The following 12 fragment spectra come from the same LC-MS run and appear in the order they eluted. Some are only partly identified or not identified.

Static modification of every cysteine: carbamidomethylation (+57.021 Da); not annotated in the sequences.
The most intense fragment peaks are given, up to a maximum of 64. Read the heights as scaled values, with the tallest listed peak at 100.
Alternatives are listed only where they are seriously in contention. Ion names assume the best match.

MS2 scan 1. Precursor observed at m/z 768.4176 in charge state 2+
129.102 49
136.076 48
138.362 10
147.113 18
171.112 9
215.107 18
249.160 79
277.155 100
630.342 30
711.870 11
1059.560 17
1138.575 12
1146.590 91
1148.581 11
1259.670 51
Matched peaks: {"147.11": "y1", "1059.56": "y10", "1146.59": "y11", "1259.67": "y12", "630.34": "y12^2+", "711.87": "y13^2+", "277.16": "b2", "129.10": "y1-18", "249.16": "a2", "136.08": "imm. Y"}
Sequence: IYISGM[Oxidation]AP[Oxidation]RPSLAK
Chance of being right: 20%
Runners-up: IYISGM[Oxidation]APRP[Oxidation]SLAK (confidence 20%)
Observed mass: 1534.821 Da

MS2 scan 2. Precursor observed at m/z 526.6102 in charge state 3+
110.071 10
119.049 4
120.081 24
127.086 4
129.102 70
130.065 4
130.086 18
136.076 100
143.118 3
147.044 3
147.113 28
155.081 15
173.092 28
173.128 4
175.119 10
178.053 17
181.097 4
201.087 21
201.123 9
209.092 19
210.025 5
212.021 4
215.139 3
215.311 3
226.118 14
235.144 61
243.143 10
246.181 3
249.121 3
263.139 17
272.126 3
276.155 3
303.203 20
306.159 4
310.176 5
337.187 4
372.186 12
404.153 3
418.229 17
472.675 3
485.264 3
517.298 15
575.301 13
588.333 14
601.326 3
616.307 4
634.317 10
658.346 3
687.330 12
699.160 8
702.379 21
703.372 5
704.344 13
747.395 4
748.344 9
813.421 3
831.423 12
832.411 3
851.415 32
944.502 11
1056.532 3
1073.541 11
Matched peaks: {"147.11": "y1", "246.18": "y2", "303.20": "y3", "418.23": "y4", "517.30": "y5", "588.33": "y6", "702.38": "y7", "831.42": "y8", "944.50": "y9", "1073.54": "y10", "601.33": "y11^2+", "658.35": "y12^2+", "263.14": "b2", "634.32": "b5", "747.40": "b6", "129.10": "y1-18", "130.09": "y1-17", "1056.53": "y10-17", "616.31": "b5-18", "235.14": "a2", "243.14": "int. NK", "272.13": "int. VN[Deamidated]G", "372.19": "int. NKE", "136.08": "imm. Y"}
Sequence: YVNKEIQ[Deamidated]NAVN[Deamidated]GVK
Chance of being right: 85%
Runners-up: YVNKEIQN[Deamidated]AVN[Deamidated]GVK (confidence 15%)
Modifications: deamidation on Q7 and deamidation on N11; Taxon: Homo sapiens; Observed mass: 1576.809 Da

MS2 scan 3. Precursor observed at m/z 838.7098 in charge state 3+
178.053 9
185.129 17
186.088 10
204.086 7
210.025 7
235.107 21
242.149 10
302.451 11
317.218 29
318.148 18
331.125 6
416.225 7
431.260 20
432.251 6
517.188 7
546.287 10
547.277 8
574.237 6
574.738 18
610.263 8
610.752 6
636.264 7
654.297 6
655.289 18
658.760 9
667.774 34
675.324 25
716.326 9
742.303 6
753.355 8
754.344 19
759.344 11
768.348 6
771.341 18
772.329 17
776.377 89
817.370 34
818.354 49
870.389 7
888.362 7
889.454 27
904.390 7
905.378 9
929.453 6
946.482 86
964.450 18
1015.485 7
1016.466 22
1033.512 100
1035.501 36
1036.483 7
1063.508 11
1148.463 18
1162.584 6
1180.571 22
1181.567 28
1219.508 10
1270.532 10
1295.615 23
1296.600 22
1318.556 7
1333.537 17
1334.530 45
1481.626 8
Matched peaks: {"317.22": "y3", "431.26": "y4", "546.29": "y5", "675.32": "y6", "776.38": "y7", "889.45": "y8", "946.48": "y9", "1033.51": "y10", "1180.57": "y11", "1295.62": "y12", "318.15": "b3", "655.29": "b6", "818.35": "b7", "905.38": "b8", "1148.46": "b10", "574.74": "b10^2+", "1219.51": "b11", "610.26": "b11^2+", "1334.53": "b12", "667.77": "b12^2+", "759.34": "y7-17", "929.45": "y9-17", "1162.58": "y11-18", "888.36": "b8-17", "1270.53": "b12-64", "658.76": "b12-18^2+", "817.37": "parent-64^3+", "186.09": "int. NA", "235.11": "int. AY", "331.13": "int. SEN", "1181.57": "y11 M+1"}
Sequence: M[Oxidation]GIQ[Deamidated]HAYSENADFSGLTEDNGLK
Chance of being right: 85%
Runners-up: M[Oxidation]GIQHAYSEN[Deamidated]ADFSGLTEDNGLK (confidence 10%)
Modifications: oxidation on M1 and deamidation on Q4; Taxon: Homo sapiens; Observed mass: 2513.108 Da

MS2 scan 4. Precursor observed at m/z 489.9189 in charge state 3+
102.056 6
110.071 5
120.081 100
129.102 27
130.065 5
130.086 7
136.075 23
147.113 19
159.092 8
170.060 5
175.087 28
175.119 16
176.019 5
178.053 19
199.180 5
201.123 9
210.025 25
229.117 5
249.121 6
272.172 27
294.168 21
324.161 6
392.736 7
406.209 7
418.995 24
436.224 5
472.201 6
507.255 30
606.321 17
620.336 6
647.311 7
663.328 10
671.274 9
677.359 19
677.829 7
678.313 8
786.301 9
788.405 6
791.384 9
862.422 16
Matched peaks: {"147.11": "y1", "406.21": "y3", "507.26": "y4", "606.32": "y5", "677.36": "y6", "677.83": "y11^2+", "229.12": "b2", "663.33": "b5", "791.38": "b6", "862.42": "b7", "129.10": "y1-18", "130.09": "y1-17", "201.12": "a2", "120.08": "imm. F", "159.09": "imm. W"}
Sequence: IDRFMQAVTGW[Oxidation]K
Chance of being right: 75%
Observed mass: 1466.735 Da

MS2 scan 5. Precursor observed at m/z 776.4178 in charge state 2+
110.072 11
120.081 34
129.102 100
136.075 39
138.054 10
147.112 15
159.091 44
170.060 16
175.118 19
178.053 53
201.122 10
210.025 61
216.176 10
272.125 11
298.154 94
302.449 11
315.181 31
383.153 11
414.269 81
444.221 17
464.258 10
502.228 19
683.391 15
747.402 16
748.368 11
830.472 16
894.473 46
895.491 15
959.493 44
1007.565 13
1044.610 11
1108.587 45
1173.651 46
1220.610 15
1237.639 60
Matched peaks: {"147.11": "y1", "414.27": "y4", "747.40": "y7", "894.47": "y8", "1007.57": "y9", "1108.59": "y10", "1237.64": "y11", "315.18": "b2", "444.22": "b3", "129.10": "y1-18", "830.47": "y8-64", "1044.61": "y10-64", "1173.65": "y11-64", "1220.61": "y11-17", "298.15": "b2-17", "120.08": "imm. F", "159.09": "imm. W"}
Sequence: WKETLFSVM[Oxidation]PGLK
Chance of being right: 75%
Observed mass: 1550.821 Da

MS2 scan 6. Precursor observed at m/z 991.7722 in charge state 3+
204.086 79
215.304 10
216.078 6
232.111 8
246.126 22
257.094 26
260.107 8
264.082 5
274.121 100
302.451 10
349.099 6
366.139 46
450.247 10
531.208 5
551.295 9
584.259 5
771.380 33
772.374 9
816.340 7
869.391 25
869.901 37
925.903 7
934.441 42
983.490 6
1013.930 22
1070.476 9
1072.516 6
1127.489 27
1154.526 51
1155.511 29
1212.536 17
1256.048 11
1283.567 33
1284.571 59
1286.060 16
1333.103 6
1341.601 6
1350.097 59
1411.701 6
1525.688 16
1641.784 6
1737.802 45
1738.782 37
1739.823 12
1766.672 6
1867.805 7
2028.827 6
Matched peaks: {"450.25": "y4", "551.30": "y5", "771.38": "y7", "934.44": "y8", "1154.53": "y10", "1283.57": "y11", "1525.69": "y13", "1737.80": "y15", "869.39": "y15^2+", "1013.93": "y17^2+", "1070.48": "y18^2+", "1127.49": "y19^2+", "1212.54": "y21^2+", "1256.05": "y22^2+", "1284.57": "y23^2+", "1350.10": "y24^2+", "274.12": "b2", "1341.60": "y24-17^2+", "531.21": "b5-18", "816.34": "b8-17", "246.13": "a2", "349.10": "int. CMG", "869.90": "y15^2+ M+1"}
Sequence: LCMGSGLNLCEPN[Deamidated]NKEGYYGYTGAFR via the M+1 peak
Chance of being right: 90%
Modifications: deamidation on N13; Taxon: Homo sapiens; Observed mass: 2972.295 Da (M+1 peak)

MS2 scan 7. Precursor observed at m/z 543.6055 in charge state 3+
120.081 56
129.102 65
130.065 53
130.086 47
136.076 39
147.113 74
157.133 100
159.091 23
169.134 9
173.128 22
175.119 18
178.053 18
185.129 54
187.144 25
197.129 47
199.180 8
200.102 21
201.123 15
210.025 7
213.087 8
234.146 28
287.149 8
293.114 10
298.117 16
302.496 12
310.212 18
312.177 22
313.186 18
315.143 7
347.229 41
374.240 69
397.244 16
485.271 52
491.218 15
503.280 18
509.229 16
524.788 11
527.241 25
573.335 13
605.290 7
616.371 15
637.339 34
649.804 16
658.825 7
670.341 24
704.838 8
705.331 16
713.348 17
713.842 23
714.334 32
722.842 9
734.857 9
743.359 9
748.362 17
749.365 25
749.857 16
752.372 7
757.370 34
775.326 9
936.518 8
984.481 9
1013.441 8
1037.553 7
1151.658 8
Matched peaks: -
Sequence: no peptide assigned
Observed mass: 1627.795 Da

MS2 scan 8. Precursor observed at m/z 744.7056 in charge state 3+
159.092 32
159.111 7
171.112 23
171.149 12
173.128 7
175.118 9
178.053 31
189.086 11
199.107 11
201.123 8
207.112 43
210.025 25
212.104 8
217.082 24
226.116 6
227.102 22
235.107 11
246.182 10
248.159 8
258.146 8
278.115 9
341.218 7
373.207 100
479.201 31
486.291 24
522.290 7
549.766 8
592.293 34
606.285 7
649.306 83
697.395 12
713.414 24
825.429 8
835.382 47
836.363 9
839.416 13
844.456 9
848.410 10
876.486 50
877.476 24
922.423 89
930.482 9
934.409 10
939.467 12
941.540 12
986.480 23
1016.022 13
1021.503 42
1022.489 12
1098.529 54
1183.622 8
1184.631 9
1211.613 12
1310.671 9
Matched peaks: {"175.12": "y1", "479.20": "y4", "592.29": "y5", "649.31": "y6", "835.38": "y7", "922.42": "y8", "1021.50": "y9", "212.10": "b2", "1098.53": "b10", "549.77": "b10^2+", "1211.61": "b11", "1310.67": "b12", "1183.62": "a11", "159.09": "imm. W", "1184.63": "a11 M+1"}
Sequence: PNTDRWVATGIVSWGIGCSR
Chance of being right: 90%
Modifications: only the fixed ones; Taxon: Homo sapiens; Observed mass: 2231.095 Da

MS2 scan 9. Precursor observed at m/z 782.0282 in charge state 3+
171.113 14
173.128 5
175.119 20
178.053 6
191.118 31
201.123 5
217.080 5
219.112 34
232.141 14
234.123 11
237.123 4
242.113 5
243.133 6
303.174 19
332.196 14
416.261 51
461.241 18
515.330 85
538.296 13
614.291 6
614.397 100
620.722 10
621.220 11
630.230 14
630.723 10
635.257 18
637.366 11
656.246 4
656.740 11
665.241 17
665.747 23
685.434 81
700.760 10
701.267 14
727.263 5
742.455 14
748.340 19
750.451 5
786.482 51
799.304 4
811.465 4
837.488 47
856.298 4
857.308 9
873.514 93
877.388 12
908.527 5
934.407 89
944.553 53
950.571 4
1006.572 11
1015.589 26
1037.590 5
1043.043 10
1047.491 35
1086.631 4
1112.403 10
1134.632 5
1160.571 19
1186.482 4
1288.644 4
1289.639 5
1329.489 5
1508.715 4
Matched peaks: {"175.12": "y1", "232.14": "y2", "303.17": "y3", "416.26": "y4", "515.33": "y5", "614.40": "y6", "685.43": "y7", "786.48": "y8", "873.51": "y9", "944.55": "y10", "1015.59": "y11", "1086.63": "y12", "219.11": "b2", "332.20": "b3", "461.24": "b4", "856.30": "b7", "1329.49": "b12", "191.12": "a2", "171.11": "int. AV", "217.08": "int. SE", "243.13": "int. LE"}
Sequence: AFLEVNEEGSEAAASTAVVIAGR + an iron(III) ion in place of three protons (+52.911 Da) (site open)
Chance of being right: 90%
Taxon: Homo sapiens; Observed mass: 2343.063 Da

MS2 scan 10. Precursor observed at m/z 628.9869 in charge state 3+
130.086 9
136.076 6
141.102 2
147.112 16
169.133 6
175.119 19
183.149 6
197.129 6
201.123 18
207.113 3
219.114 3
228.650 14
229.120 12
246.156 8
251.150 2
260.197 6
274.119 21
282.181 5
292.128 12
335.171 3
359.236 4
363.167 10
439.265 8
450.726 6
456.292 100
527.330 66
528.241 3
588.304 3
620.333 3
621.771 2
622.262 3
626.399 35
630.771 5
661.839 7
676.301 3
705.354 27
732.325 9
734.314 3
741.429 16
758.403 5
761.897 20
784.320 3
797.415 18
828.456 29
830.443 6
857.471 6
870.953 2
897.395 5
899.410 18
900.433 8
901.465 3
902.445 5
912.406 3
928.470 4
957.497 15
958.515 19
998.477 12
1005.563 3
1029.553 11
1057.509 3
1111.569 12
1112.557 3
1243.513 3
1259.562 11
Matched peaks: -
Sequence: not identified
Observed mass: 1883.939 Da

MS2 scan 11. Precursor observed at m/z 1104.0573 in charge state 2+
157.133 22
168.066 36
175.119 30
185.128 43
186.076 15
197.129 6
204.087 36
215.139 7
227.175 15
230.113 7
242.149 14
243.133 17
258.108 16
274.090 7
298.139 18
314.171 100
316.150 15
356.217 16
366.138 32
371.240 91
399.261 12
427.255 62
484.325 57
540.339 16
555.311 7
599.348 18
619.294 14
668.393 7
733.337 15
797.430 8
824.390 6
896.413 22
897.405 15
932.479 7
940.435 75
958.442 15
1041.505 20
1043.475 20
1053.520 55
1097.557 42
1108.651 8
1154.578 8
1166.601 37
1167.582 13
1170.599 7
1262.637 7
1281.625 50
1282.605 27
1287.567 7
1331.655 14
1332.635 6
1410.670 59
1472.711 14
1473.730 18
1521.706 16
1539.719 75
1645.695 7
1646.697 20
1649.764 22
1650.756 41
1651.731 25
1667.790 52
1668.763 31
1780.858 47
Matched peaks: {"175.12": "y1", "371.24": "y3", "484.33": "y4", "599.35": "y5", "940.44": "y8", "1053.52": "y9", "1166.60": "y10", "1281.63": "y11", "1410.67": "y12", "1539.72": "y13", "1667.79": "y14", "1780.86": "y15", "185.13": "b2", "314.17": "b3", "427.26": "b4", "540.34": "b5", "668.39": "b6", "797.43": "b7", "1041.51": "b9", "1521.71": "y13-18", "1649.76": "y14-18", "1650.76": "y14-17", "157.13": "a2", "399.26": "a4", "197.13": "int. PV", "215.14": "int. LE-28", "227.18": "int. IL", "230.11": "int. QE-28", "242.15": "int. LQ", "243.13": "int. LE", "258.11": "int. QE", "356.22": "int. LEI"}
Sequence: ALEILQEEDLID[Dehydrated]EDDIPVR
Chance of being right: 35%
Runners-up: ALEILQEEDLIDED[Dehydrated]DIPVR (confidence 35%); ALEILQEEDLIDE[Dehydrated]DDIPVR (confidence 20%)
Observed mass: 2206.100 Da

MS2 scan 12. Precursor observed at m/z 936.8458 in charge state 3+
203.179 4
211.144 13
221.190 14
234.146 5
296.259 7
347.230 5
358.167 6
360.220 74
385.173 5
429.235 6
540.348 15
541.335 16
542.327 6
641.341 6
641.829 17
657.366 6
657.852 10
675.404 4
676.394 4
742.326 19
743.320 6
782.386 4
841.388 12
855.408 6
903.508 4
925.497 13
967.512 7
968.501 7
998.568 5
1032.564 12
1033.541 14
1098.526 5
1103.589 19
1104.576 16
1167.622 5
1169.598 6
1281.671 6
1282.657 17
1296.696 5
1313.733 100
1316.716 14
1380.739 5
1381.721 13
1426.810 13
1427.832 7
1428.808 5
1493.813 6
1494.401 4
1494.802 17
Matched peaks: {"234.15": "y2", "347.23": "y3", "675.40": "y6", "903.51": "y8", "1032.56": "y9", "1103.59": "y10", "1313.73": "y12", "657.37": "y12^2+", "1426.81": "y13", "541.34": "b5", "925.50": "b9", "1167.62": "b11", "1282.66": "b12", "641.83": "b12^2+", "1381.72": "b13", "1494.80": "b14", "1296.70": "y12-17", "211.14": "int. LP", "385.17": "int. PTAD"}
Sequence: LAQ[Deamidated]KVPTADLEDVLPLAEDITNILSK via the M+1 peak
Chance of being right: 90%
Modifications: deamidation on Q3; Taxon: Homo sapiens; Observed mass: 2807.516 Da (M+1 peak)

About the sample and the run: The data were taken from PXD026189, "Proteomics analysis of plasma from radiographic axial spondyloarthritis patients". The analysed material came from Homo sapiens. Recorded for this sample: material: depleted plasma; treatment: adalimumab; clinical group: axial spondyloarthritis, responder. Peptides were generated by digestion with trypsin. These spectra were measured on Q Exactive HF.